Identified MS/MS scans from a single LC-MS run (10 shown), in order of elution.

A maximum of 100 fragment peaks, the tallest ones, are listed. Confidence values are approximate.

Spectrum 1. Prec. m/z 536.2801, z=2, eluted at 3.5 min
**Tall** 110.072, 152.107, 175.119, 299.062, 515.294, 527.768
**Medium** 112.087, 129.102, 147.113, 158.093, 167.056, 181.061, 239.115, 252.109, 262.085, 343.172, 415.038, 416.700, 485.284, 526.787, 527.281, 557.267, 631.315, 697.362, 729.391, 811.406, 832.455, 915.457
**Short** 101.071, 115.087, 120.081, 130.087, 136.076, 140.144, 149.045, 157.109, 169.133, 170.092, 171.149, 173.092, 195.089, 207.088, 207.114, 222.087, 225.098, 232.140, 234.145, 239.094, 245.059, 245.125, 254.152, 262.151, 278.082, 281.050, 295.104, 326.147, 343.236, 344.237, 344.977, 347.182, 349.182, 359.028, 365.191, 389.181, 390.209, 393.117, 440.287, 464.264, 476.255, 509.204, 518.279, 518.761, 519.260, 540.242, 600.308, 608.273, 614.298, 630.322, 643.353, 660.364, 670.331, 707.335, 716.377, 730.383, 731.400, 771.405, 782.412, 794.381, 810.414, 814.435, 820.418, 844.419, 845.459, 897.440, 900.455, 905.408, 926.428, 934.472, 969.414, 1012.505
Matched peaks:
| m/z | ion |
|---|---|
| 112.09 | Imm-R-NH3 |
| 157.11 | y1-H2O |
| 158.09 | y1-NH3 |
| 175.12 | y1 |
| 245.13 | y2-NH3 |
| 262.15 | y2 |
| 326.15 | b3-NH3 |
| 343.17 | b3 |
| 515.29 | y4 |
| 527.28 | parent-H2O^2 |
| 527.77 | parent-NH3^2 |
| 540.24 | b5-NH3 |
| 557.27 | b5 |
| 614.30 | b6 |
| 630.32 | y5 |
| 729.39 | y6 |
| 782.41 | a7 |
| 810.41 | b7 |
| 844.42 | y7 |
| 897.44 | b8 |
| 915.46 | y8 |
Best candidate: RADVDGK(+68.03)SR [99%]
Modified residues: crotonylation on K7
Formula: C43H74N16O16
Theoretical neutral mass: 1070.5469 Da
Intensity explained: 30%
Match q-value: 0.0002

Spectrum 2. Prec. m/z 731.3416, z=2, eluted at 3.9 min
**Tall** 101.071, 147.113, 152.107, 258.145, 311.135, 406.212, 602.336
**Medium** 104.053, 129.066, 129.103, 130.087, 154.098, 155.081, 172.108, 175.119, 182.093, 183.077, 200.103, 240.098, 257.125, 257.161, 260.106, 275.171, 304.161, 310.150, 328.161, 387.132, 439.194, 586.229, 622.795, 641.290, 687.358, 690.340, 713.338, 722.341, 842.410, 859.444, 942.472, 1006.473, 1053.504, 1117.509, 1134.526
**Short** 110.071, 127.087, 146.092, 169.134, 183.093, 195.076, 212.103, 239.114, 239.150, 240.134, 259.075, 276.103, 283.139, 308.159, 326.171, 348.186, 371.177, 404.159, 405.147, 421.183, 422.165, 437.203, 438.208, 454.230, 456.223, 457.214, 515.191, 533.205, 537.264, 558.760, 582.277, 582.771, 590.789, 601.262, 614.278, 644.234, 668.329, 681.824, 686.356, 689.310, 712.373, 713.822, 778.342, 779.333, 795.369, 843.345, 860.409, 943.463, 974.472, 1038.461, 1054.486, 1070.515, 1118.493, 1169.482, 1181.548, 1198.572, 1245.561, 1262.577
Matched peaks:
| m/z | ion |
|---|---|
| 101.07 | a1 |
| 104.05 | Imm-M |
| 129.10 | y1-H2O |
| 130.09 | y1-NH3 |
| 147.11 | y1 |
| 172.11 | a2 |
| 182.09 | b2-H2O |
| 183.08 | b2-NH3 |
| 200.10 | b2 |
| 257.13 | internal-QQ |
| 257.16 | y2-H2O |
| 258.15 | y2-NH3 |
| 260.11 | internal-MQ |
| 275.17 | y2 |
| 276.10 | internal-QM(+15.99) |
| 308.16 | internal-EK(+68.03)-H2O |
| 310.15 | b3-H2O |
| 311.14 | b3-NH3 |
| 326.17 | internal-EK(+68.03) |
| 328.16 | b3 |
| 387.13 | internal-M(+15.99)QE-H2O |
| 404.16 | internal-QQM(+15.99) |
| 405.15 | internal-M(+15.99)QE |
| 406.21 | y3 |
| 438.21 | b4-H2O |
| 439.19 | b4-NH3 |
| 454.23 | internal-QEK(+68.03) |
| 456.22 | b4 |
| 457.21 | internal-EK(+68.03)M |
| 533.21 | internal-QM(+15.99)QE |
| 558.76 | y8-H2O^2 |
| 586.23 | b5-NH3 |
| 601.26 | internal-M(+15.99)QEK(+68.03) |
| 602.34 | y4 |
| 622.80 | y9-H2O^2 |
| 722.34 | parent-H2O^2 |
| 842.41 | y6-NH3 |
| 843.35 | b7-NH3 |
| 859.44 | y6 |
| 942.47 | y7-CH4SO |
| 1006.47 | y7 |
| 1038.46 | b8-H2O |
| 1117.51 | y8-NH3 |
| 1134.53 | y8 |
| 1245.56 | y9-NH3 |
| 1262.58 | y9 |
Best candidate: QAQQM(+15.99)QEK(+68.03)MQK [99%]
Modified residues: oxidation on M5 and crotonylation on K8
Formula: C59H100N18O21S2
Theoretical neutral mass: 1460.6752 Da
Intensity explained: 61%
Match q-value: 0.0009

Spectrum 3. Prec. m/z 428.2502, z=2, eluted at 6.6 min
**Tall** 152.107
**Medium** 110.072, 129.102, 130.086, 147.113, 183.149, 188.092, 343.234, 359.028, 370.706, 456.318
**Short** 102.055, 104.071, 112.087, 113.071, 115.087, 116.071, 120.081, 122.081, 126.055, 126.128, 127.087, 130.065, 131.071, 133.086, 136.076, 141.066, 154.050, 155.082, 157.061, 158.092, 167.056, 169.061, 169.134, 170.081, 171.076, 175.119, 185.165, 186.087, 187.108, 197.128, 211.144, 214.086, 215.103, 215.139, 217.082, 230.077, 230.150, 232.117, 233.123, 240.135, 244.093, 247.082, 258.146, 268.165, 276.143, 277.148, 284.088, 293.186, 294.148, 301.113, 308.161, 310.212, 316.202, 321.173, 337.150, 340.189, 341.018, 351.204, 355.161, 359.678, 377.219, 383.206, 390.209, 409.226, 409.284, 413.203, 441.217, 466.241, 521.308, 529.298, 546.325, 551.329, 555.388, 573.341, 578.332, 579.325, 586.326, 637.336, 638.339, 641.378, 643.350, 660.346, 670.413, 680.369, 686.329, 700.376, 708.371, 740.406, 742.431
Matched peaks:
| m/z | ion |
|---|---|
| 129.10 | y1-H2O |
| 130.09 | y1-NH3 |
| 147.11 | y1 |
| 158.09 | a2 |
| 169.06 | b2-NH3 |
| 186.09 | b2 |
| 284.09 | b3-NH3 |
| 301.11 | b3 |
| 343.23 | y2 |
| 456.32 | y3 |
| 555.39 | y4 |
| 670.41 | y5 |
Best candidate: ANDVLK(+68.03)K [99%]
Modified residues: crotonylation on K6
Formula: C38H66N10O12
Theoretical neutral mass: 854.4862 Da
Intensity explained: 22%
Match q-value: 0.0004

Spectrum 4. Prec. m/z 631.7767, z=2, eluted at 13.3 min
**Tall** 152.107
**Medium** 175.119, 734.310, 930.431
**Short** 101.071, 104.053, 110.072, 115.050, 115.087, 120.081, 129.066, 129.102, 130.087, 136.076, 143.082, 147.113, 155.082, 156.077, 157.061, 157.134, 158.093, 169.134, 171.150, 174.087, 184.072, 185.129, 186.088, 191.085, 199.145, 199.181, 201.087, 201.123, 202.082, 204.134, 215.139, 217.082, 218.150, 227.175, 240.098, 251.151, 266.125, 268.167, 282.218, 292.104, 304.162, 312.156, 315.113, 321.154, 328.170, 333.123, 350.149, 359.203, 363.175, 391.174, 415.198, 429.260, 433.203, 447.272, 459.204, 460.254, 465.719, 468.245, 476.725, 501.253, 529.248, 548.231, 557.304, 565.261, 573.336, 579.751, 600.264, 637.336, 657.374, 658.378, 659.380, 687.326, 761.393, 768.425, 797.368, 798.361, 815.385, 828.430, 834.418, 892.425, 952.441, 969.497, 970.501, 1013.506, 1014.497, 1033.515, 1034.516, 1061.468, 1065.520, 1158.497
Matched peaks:
| m/z | ion |
|---|---|
| 104.05 | Imm-M |
| 158.09 | y1-NH3 |
| 174.09 | a2 |
| 175.12 | y1 |
| 184.07 | b2-H2O |
| 202.08 | b2 |
| 304.16 | y2 |
| 315.11 | b3-H2O |
| 333.12 | b3 |
| 415.20 | y3-H2O |
| 433.20 | y3 |
| 465.72 | y6^2 |
| 529.25 | b4 |
| 548.23 | y4 |
| 734.31 | y5 |
| 930.43 | y6 |
| 1061.47 | y7 |
Best candidate: NSMK(+68.03)WDEER [99%]
Modified residues: crotonylation on K4
Formula: C53H79N15O19S
Theoretical neutral mass: 1261.5397 Da
Intensity explained: 30%
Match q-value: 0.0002

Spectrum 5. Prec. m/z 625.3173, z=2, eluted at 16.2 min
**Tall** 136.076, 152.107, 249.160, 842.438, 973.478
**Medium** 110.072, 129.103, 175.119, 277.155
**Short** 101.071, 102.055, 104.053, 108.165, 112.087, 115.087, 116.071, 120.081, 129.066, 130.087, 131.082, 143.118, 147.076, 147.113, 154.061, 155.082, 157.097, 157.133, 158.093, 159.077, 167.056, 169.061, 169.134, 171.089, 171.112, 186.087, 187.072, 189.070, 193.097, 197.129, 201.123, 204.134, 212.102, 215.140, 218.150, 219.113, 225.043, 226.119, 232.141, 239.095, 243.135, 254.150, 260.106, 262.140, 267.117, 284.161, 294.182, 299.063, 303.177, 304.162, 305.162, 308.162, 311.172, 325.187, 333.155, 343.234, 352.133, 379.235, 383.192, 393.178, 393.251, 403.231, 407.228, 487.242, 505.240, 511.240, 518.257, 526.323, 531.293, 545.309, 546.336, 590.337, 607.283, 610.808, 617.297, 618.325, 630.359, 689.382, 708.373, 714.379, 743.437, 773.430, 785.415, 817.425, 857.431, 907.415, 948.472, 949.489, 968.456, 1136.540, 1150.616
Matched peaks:
| m/z | ion |
|---|---|
| 101.07 | internal-GA-CO |
| 102.06 | Imm-E |
| 104.05 | Imm-M |
| 112.09 | Imm-R-NH3 |
| 129.07 | internal-GA |
| 136.08 | Imm-Y |
| 158.09 | y1-NH3 |
| 175.12 | y1 |
| 189.07 | internal-MG |
| 249.16 | a2 |
| 260.11 | internal-MGA |
| 277.16 | b2 |
| 304.16 | y2 |
| 325.19 | internal-GAK(+68.03) |
| 352.13 | internal-YMG |
| 383.19 | internal-AK(+68.03)D |
| 403.23 | y3 |
| 487.24 | y8^2 |
| 518.26 | y4 |
| 714.38 | y5 |
| 785.42 | y6 |
| 842.44 | y7 |
| 973.48 | y8 |
| 1136.54 | y9 |
Best candidate: IYMGAK(+68.03)DVER [99%]
Modified residues: crotonylation on K6
Formula: C55H88N14O17S
Theoretical neutral mass: 1248.6173 Da
Intensity explained: 50%
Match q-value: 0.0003

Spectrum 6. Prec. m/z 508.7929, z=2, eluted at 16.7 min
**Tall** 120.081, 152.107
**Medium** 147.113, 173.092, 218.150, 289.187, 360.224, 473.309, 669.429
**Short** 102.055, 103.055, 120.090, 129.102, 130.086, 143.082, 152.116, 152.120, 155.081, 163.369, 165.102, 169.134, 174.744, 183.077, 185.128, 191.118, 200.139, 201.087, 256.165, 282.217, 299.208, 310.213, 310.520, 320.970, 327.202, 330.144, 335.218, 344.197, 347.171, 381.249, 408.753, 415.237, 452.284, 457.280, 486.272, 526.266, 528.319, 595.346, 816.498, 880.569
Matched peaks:
| m/z | ion |
|---|---|
| 102.06 | a1 |
| 120.08 | Imm-F |
| 129.10 | y1-H2O |
| 130.09 | y1-NH3 |
| 143.08 | internal-AA |
| 147.11 | y1 |
| 173.09 | a2 |
| 183.08 | b2-H2O |
| 185.13 | internal-LA |
| 200.14 | y2-H2O |
| 201.09 | b2 |
| 218.15 | y2 |
| 256.17 | internal-LAA |
| 282.22 | internal-K(+68.03)L-CO |
| 289.19 | y3 |
| 310.21 | internal-K(+68.03)L |
| 327.20 | internal-LAAA |
| 330.14 | b3-H2O |
| 335.22 | y6^2 |
| 344.20 | internal-FK(+68.03) |
| 360.22 | y4 |
| 381.25 | internal-K(+68.03)LA |
| 408.75 | y7^2 |
| 415.24 | internal-AFK(+68.03) |
| 452.28 | internal-K(+68.03)LAA |
| 457.28 | internal-FK(+68.03)L |
| 473.31 | y5 |
| 526.27 | b4-H2O |
| 528.32 | internal-AFK(+68.03)L |
| 669.43 | y6 |
| 816.50 | y7 |
Best candidate: EAFK(+68.03)LAAAK [99%]
Modified residues: crotonylation on K4
Formula: C48H77N11O13
Theoretical neutral mass: 1015.5702 Da
Intensity explained: 72%
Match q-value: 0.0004

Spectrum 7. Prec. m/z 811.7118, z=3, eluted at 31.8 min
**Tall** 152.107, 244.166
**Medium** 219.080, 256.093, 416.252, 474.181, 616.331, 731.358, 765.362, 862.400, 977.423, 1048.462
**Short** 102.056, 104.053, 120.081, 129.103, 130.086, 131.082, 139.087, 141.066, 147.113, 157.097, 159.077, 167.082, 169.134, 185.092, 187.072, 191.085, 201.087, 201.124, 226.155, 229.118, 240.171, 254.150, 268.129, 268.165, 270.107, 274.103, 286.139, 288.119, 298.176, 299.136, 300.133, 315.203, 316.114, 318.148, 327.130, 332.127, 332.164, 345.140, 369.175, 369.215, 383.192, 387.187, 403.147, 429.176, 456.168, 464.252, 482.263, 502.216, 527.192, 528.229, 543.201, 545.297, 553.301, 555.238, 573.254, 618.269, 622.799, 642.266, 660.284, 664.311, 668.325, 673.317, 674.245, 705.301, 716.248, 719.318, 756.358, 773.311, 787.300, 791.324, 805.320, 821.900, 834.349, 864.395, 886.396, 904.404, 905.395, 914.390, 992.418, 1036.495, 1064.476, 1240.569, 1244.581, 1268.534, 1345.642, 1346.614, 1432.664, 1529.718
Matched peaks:
| m/z | ion |
|---|---|
| 102.06 | Imm-E |
| 104.05 | Imm-M |
| 129.10 | y1-H2O |
| 130.09 | y1-NH3 |
| 147.11 | y1 |
| 157.10 | internal-PS-CO |
| 159.08 | a2 |
| 167.08 | internal-PS-H2O |
| 185.09 | internal-PS |
| 187.07 | b2 |
| 191.09 | internal-SM-CO |
| 201.09 | internal-AE |
| 201.12 | internal-EV-CO |
| 219.08 | internal-SM |
| 226.16 | y2-H2O |
| 229.12 | internal-EV |
| 240.17 | internal-K(+68.03)A-CO |
| 244.17 | y2 |
| 256.09 | b3-H2O |
| 268.13 | internal-PST-H2O |
| 268.17 | internal-K(+68.03)A |
| 270.11 | internal-SAE-H2O |
| 274.10 | b3 |
| 286.14 | internal-PST |
| 288.12 | internal-SAE |
| 298.18 | y3-NH3 |
| 315.20 | y3 |
| 316.11 | internal-DAE |
| 318.15 | internal-VSM |
| 327.13 | b4-H2O |
| 332.16 | internal-SMI |
| 345.14 | b4 |
| 369.22 | internal-TK(+68.03)A |
| 383.19 | internal-K(+68.03)AD |
| 387.19 | internal-SAEV |
| 403.15 | internal-DSAE |
| 416.25 | y4 |
| 456.17 | b5-H2O |
| 474.18 | b5 |
| 482.26 | internal-PSTK(+68.03) |
| 545.30 | y5 |
| 553.30 | internal-PSTK(+68.03)A |
| 555.24 | b6-H2O |
| 573.25 | b6 |
| 616.33 | y6 |
| 622.80 | y11^2 |
| 642.27 | b7-H2O |
| 660.28 | b7 |
| 664.31 | y12-H2O^2 |
| 668.33 | internal-PSTK(+68.03)AD |
| 673.32 | y12^2 |
| 731.36 | y7 |
| 756.36 | y14-H2O^2 |
| 765.36 | y14^2 |
| 773.31 | b8-H2O |
| 791.32 | b8 |
| 821.90 | y15^2 |
| 862.40 | y8 |
| 886.40 | b9-H2O |
| 904.40 | b9 |
| 977.42 | y9 |
| 1036.50 | y19-NH3^2 |
| 1048.46 | y10 |
| 1244.58 | y11 |
| 1345.64 | y12 |
| 1432.66 | y13 |
| 1529.72 | y14 |
Best candidate: ADSAEVSMIPSTK(+68.03)ADMDAETAPK [99%]
Modified residues: crotonylation on K13
Formula: C101H165N25O40S2
Theoretical neutral mass: 2432.1087 Da
Intensity explained: 72%
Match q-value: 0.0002

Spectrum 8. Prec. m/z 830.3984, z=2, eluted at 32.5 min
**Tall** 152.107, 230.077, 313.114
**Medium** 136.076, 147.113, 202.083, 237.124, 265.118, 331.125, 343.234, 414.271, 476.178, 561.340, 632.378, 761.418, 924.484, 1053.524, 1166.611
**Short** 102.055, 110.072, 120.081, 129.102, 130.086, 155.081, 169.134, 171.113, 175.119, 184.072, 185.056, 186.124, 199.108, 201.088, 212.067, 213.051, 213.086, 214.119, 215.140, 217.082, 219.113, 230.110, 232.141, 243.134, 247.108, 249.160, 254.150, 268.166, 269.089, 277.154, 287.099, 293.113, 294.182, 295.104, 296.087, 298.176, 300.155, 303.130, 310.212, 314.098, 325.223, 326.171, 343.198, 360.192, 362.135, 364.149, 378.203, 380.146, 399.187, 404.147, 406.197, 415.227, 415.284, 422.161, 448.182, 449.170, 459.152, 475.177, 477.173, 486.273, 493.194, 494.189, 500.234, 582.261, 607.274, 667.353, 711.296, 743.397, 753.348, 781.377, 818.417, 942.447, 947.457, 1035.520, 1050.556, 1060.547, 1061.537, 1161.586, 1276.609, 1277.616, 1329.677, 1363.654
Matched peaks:
| m/z | ion |
|---|---|
| 102.06 | Imm-E |
| 120.08 | Imm-F |
| 129.10 | y1-H2O |
| 130.09 | y1-NH3 |
| 136.08 | Imm-Y |
| 147.11 | y1 |
| 201.09 | internal-EA |
| 202.08 | a2 |
| 212.07 | b2-H2O |
| 213.05 | b2-NH3 |
| 215.14 | internal-LE-CO |
| 217.08 | internal-DT |
| 219.11 | internal-AF |
| 230.08 | b2 |
| 237.12 | internal-TY-CO |
| 243.13 | internal-LE |
| 247.11 | internal-TY-H2O |
| 249.16 | internal-YL-CO |
| 265.12 | internal-TY |
| 268.17 | internal-AK(+68.03) |
| 277.15 | internal-YL |
| 293.11 | internal-EY |
| 303.13 | a3 |
| 313.11 | b3-H2O |
| 314.10 | b3-NH3 |
| 325.22 | y2-H2O |
| 331.13 | b3 |
| 343.23 | y2 |
| 360.19 | internal-TYL-H2O |
| 362.14 | internal-DTY-H2O |
| 364.15 | internal-YEA |
| 378.20 | internal-TYL |
| 380.15 | internal-DTY |
| 406.20 | internal-YLE |
| 414.27 | y3 |
| 476.18 | b4-H2O |
| 486.27 | internal-AFAK(+68.03) |
| 493.19 | internal-EYEA |
| 494.19 | b4 |
| 561.34 | y4 |
| 607.27 | b5 |
| 632.38 | y5 |
| 761.42 | y6 |
| 924.48 | y7 |
| 1035.52 | y8-H2O |
| 1053.52 | y8 |
| 1166.61 | y9 |
| 1329.68 | y10 |
Best candidate: NDTYLEYEAFAK(+68.03)K [99%]
Modified residues: crotonylation on K12
Formula: C77H110N16O25
Theoretical neutral mass: 1658.7828 Da
Intensity explained: 67%
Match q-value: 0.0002

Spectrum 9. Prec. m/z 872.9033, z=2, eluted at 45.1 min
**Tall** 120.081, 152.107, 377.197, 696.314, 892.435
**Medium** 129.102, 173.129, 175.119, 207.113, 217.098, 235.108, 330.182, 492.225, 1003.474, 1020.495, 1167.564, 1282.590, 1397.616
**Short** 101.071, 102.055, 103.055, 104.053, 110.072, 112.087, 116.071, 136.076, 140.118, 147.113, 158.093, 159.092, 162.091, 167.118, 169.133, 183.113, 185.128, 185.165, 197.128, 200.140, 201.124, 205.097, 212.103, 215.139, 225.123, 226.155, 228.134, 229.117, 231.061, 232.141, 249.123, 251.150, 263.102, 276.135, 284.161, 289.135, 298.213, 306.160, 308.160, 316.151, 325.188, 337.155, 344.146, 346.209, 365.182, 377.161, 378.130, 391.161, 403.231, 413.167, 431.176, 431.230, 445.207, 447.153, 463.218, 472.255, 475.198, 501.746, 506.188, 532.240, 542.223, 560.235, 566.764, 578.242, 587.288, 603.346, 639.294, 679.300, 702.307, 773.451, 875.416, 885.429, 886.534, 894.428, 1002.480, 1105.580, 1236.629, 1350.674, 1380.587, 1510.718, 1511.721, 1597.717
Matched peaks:
| m/z | ion |
|---|---|
| 101.07 | Imm-Q |
| 104.05 | Imm-M |
| 112.09 | Imm-R-NH3 |
| 120.08 | Imm-F |
| 158.09 | y1-NH3 |
| 173.13 | internal-SI-CO |
| 175.12 | y1 |
| 183.11 | internal-SI-H2O |
| 201.12 | internal-SI |
| 205.10 | internal-GF |
| 207.11 | a2 |
| 217.10 | b2-H2O |
| 229.12 | internal-ID |
| 231.06 | internal-DD |
| 235.11 | b2 |
| 263.10 | internal-DF |
| 276.14 | internal-FQ |
| 289.14 | y2-NH3 |
| 306.16 | y2 |
| 316.15 | internal-SID |
| 325.19 | internal-QK(+68.03) |
| 330.18 | b3-H2O |
| 344.15 | internal-IDD |
| 377.20 | y3 |
| 378.13 | internal-DDF |
| 391.16 | internal-DFQ |
| 431.18 | internal-SIDD |
| 445.21 | b4-H2O |
| 463.22 | b4 |
| 472.26 | internal-FQK(+68.03) |
| 475.20 | y4-NH3 |
| 492.23 | y4 |
| 501.75 | y8-H2O^2 |
| 506.19 | internal-DDFQ |
| 560.24 | b5-H2O |
| 578.24 | b5 |
| 639.29 | y5 |
| 696.31 | y6 |
| 875.42 | y7-NH3 |
| 892.44 | y7 |
| 1002.48 | y8-H2O |
| 1003.47 | y8-NH3 |
| 1020.50 | y8 |
| 1167.56 | y9 |
| 1282.59 | y10 |
| 1380.59 | y11-NH3 |
| 1397.62 | y11 |
Best candidate: FSIDDFQK(+68.03)GFDAMR [99%]
Modified residues: crotonylation on K8
Formula: C79H113N19O24S
Theoretical neutral mass: 1743.7927 Da
Intensity explained: 73%
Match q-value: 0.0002

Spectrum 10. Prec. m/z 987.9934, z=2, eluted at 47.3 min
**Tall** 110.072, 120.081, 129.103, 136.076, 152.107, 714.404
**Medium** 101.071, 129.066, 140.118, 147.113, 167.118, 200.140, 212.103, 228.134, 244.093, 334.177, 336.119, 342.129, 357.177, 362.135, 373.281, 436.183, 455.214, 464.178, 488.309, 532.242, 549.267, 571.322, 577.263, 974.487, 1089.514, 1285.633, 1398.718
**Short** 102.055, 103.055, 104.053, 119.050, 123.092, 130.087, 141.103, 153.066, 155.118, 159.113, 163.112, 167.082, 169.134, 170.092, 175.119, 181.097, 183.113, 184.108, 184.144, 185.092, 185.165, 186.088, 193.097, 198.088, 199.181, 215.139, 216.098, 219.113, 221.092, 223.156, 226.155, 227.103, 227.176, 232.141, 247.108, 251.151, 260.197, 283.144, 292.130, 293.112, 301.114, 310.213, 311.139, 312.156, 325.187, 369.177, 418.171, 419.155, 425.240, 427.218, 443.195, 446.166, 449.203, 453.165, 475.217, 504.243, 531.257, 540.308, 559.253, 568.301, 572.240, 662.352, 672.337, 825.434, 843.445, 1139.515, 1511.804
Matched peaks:
| m/z | ion |
|---|---|
| 101.07 | a2 |
| 102.06 | Imm-E |
| 104.05 | Imm-M |
| 129.07 | b2 |
| 129.10 | y1-H2O |
| 130.09 | y1-NH3 |
| 136.08 | Imm-Y |
| 147.11 | y1 |
| 216.10 | a3 |
| 244.09 | b3 |
| 260.20 | y2 |
| 301.11 | b4 |
| 334.18 | internal-GYL |
| 336.12 | internal-DGY |
| 342.13 | internal-PED |
| 373.28 | y3 |
| 425.24 | internal-LK(+68.03)D |
| 436.18 | a5 |
| 443.20 | internal-K(+68.03)DM |
| 446.17 | b5-H2O |
| 449.20 | internal-DGYL |
| 455.21 | internal-PEDL |
| 464.18 | b5 |
| 488.31 | y4 |
| 549.27 | a6 |
| 559.25 | b6-H2O |
| 568.30 | internal-PEDLL |
| 572.24 | internal-K(+68.03)DME |
| 577.26 | b6 |
| 672.34 | b7-H2O |
| 714.40 | y6 |
| 825.43 | y7-H2O |
| 843.45 | y7 |
| 974.49 | y8 |
| 1089.51 | y9 |
| 1285.63 | y10 |
| 1398.72 | y11 |
| 1511.80 | y12 |
Best candidate: GADGYLLK(+68.03)DMEPEDLLK [99%]
Modified residues: crotonylation on K8
Formula: C88H139N19O30S
Theoretical neutral mass: 1973.9656 Da
Intensity explained: 49%
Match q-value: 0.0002

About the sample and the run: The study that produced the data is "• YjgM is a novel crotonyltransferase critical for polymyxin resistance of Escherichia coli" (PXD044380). The sample was prepared from Escherichia coli. The study asks whether lysine crotonylation occurs in Escherichia coli and how the crotonyltransferase YjgM affects polymyxin resistance through crotonylation of PmrA. Crotonylated peptides were enriched from whole-cell protein digests and analysed by LC-MS/MS. Only one wild-type run is deposited here. Whole-cell protein digested with trypsin; crotonyl-lysine peptides enriched with anti-crotonyl resin; nanoLC on a 15 cm C18 column with a 40 min gradient; NSI Q Exactive Plus MS/MS. Sample details: material: whole-cell protein; genotype: wild type; extract: crotonyl-lysine peptide enrichment. Protease used: trypsin. Fragmentation: HCD.